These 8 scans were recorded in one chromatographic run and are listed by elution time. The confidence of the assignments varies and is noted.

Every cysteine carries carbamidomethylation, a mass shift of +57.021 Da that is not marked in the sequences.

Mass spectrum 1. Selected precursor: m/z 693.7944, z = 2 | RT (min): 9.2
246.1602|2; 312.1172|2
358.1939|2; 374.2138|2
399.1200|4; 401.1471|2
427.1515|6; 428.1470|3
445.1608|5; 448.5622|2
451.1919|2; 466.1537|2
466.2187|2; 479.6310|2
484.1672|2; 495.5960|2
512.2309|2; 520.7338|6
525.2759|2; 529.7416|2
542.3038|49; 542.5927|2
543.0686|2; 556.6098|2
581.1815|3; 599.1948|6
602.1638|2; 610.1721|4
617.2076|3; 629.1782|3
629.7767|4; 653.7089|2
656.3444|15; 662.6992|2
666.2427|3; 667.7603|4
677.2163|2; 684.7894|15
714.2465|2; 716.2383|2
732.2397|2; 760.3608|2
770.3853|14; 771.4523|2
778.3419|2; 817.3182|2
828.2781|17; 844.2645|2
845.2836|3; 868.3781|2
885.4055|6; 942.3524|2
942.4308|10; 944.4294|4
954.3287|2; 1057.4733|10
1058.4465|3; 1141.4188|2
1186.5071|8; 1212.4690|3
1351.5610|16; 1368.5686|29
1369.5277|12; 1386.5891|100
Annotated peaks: [(246.1602, "y2 +AR"), (374.2138, "y3 +Q"), (542.3038, "y5 +PA"), (656.3444, "y6 +N"), (770.3853, "y7 +N"), (885.4055, "y8 +D"), (942.4308, "y9 +G"), (1057.4733, "y10 +D"), (1186.5071, "y11 +E"), (445.1608, "b4"), (617.2076, "b6 +GD"), (845.2836, "b8 +NN"), (942.3524, "b9 +P"), (1141.4188, "b11 +AQ"), (1212.4690, "b12 +A"), (525.2759, "y5-NH3"), (868.3781, "y8-NH3"), (312.1172, "b3-H2O"), (427.1515, "b4-H2O"), (484.1672, "b5-H2O"), (599.1948, "b6-H2O"), (828.2781, "b8-NH3"), (684.7894, "precursor-H2O++"), (1386.5891, "precursor")]
Sequence: EAEDGDNNPAQAR, probability 99%
Modifications: none
Bond coverage: 11 of 12
Taxon: Caulobacter vibrioides
Observed mass: 1385.574 Da

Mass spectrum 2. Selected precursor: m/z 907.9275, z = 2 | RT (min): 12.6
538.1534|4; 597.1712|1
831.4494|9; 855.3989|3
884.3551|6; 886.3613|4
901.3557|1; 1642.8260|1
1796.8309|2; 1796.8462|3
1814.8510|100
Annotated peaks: [(1642.8260, "y13"), (1814.8510, "precursor")]
Sequence: GDHLDKPEFDKEQEK, probability 60%
Observed mass: 1813.840 Da

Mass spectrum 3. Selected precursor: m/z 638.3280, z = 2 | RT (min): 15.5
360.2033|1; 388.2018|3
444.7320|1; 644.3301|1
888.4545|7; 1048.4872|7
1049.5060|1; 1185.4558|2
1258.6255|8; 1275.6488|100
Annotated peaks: [(644.3301, "y7"), (888.4545, "y9 +PF"), (444.7320, "y9++"), (1048.4872, "y10 +C"), (388.2018, "b3 +KVC"), (360.2033, "a3"), (1275.6488, "precursor")]
Sequence: KVCPFSGANAPK, probability 90%
Modifications: only the fixed ones
Bond coverage: 3 of 11
Taxon: Caulobacter vibrioides
Observed mass: 1274.641 Da

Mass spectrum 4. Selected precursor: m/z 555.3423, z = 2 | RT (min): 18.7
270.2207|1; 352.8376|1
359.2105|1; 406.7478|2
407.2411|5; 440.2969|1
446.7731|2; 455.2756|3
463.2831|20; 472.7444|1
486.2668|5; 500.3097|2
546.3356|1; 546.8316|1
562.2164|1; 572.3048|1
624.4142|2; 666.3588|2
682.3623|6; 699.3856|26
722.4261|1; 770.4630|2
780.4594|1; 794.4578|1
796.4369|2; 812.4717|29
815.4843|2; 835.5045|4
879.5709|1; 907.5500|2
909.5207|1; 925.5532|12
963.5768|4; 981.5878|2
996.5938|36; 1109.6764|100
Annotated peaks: [(486.2668, "y5"), (699.3856, "y7 +GR"), (812.4717, "y8 +I"), (406.7478, "y8++"), (925.5532, "y9 +I"), (463.2831, "y9++"), (996.5938, "y10 +A"), (624.4142, "b6"), (835.5045, "b8 +PN"), (963.5768, "b10 +AG"), (682.3623, "y7-NH3"), (270.2207, "a3"), (546.3356, "precursor-H2O++"), (546.8316, "precursor-NH3++"), (1109.6764, "precursor"), (440.2969, "int IIGR")]
Sequence: IAIIGRPNAGK, probability 99%
Modifications: none
Bond coverage: 7 of 10
Taxon: Caulobacter vibrioides
Observed mass: 1108.670 Da

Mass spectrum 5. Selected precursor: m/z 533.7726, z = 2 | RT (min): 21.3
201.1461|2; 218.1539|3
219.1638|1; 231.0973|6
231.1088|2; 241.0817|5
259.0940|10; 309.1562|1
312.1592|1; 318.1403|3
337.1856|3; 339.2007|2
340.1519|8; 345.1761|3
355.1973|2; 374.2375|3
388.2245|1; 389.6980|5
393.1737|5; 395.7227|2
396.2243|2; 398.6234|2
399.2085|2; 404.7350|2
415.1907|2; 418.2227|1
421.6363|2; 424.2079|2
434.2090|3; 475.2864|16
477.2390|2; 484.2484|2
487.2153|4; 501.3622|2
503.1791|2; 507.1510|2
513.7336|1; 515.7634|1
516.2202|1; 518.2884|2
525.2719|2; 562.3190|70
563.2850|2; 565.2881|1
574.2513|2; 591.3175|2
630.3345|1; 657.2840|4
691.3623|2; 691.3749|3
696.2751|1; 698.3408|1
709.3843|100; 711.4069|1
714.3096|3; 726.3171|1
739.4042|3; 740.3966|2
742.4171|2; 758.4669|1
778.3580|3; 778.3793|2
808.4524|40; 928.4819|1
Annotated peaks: [(218.1539, "y2 +AK"), (374.2375, "y4 +GV"), (475.2864, "y5 +T"), (562.3190, "y6 +S"), (709.3843, "y7 +F"), (355.1973, "y7++"), (808.4524, "y8 +V"), (404.7350, "y8++"), (259.0940, "b2 +EE"), (691.3749, "y7-H2O"), (395.7227, "y8-H2O++"), (396.2243, "y8-NH3++"), (241.0817, "b2-H2O"), (340.1519, "b3-H2O"), (487.2153, "b4-H2O"), (574.2513, "b5-H2O"), (231.0973, "a2"), (345.1761, "int STGV"), (393.1737, "int FSTG")]
Sequence: EEVFSTGVAK, probability 99%
Modifications: none
Bond coverage: 6 of 9
Taxon: Caulobacter vibrioides
Observed mass: 1065.531 Da

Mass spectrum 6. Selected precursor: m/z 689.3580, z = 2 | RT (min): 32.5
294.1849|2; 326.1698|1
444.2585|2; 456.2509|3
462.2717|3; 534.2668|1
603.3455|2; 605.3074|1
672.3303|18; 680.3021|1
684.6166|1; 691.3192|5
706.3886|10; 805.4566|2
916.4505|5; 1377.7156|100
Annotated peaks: [(294.1849, "y2 +FK"), (462.2717, "y4 +PA"), (706.3886, "y6 +PF"), (456.2509, "b4"), (672.3303, "b6 +TD"), (916.4505, "b8 +PF"), (444.2585, "y4-H2O"), (534.2668, "b10-NH3++"), (1377.7156, "precursor")]
Sequence: LRADTDPFPAFK, probability 90%
Modifications: none
Bond coverage: 4 of 11
Taxon: Caulobacter vibrioides
Observed mass: 1376.701 Da

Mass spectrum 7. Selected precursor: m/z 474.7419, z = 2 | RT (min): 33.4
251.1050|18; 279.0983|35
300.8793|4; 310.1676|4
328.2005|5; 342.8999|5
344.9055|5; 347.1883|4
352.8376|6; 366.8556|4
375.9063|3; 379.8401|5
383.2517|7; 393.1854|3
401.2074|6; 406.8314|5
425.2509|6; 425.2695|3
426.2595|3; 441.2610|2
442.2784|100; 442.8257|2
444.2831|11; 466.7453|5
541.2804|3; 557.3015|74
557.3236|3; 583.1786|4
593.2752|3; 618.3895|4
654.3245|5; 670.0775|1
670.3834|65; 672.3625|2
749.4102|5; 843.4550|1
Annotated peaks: [(442.2784, "y4"), (557.3015, "y5 +D"), (670.3834, "y6 +L"), (279.0983, "b2 +DY"), (328.2005, "y3-NH3"), (425.2509, "y4-NH3"), (251.1050, "a2")]
Sequence: DYLDPLGR, probability 90%
Modifications: none
Bond coverage: 3 of 7
Taxon: Caulobacter vibrioides
Observed mass: 947.469 Da

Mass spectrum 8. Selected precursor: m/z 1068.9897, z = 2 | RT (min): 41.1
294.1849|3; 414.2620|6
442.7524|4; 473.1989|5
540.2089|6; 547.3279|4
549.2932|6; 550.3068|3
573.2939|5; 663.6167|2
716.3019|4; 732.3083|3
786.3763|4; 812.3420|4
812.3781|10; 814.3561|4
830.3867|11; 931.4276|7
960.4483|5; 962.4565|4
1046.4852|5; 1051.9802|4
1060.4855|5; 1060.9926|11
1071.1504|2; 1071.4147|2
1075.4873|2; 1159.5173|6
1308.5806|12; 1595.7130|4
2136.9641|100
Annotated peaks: [(960.4483, "y8"), (1308.5806, "y11 +FSN"), (716.3019, "b6"), (1595.7130, "b14"), (931.4276, "y16-H2O++"), (1159.5173, "b10-H2O"), (2136.9641, "precursor")]
Sequence: QEMVNNIFSNPSYATM[Oxidation]FK, probability 90%
Modifications: oxidation on M16
Bond coverage: 4 of 17
Taxon: Caulobacter vibrioides
Observed mass: 2135.965 Da

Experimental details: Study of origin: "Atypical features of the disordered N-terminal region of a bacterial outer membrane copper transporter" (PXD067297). Sample from Caulobacter vibrioides NA1000. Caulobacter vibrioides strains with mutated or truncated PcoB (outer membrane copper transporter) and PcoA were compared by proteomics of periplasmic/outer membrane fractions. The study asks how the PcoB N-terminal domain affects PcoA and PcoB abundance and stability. Experimental condition: strain: NA1000; medium: PYE. Digest: trypsin. Spectrometer: timsTOF Pro.